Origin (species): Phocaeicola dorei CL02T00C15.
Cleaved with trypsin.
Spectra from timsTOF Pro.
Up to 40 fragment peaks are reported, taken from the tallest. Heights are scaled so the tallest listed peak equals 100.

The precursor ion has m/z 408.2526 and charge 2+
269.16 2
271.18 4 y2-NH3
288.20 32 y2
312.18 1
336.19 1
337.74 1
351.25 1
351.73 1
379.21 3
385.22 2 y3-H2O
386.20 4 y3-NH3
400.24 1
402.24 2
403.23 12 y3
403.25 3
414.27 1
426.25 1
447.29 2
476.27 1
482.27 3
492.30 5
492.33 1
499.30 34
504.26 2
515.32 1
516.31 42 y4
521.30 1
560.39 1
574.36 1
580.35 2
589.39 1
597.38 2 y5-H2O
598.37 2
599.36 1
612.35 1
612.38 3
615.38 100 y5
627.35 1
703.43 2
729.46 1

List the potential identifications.
SIVLDLR
Confidence: fairly confident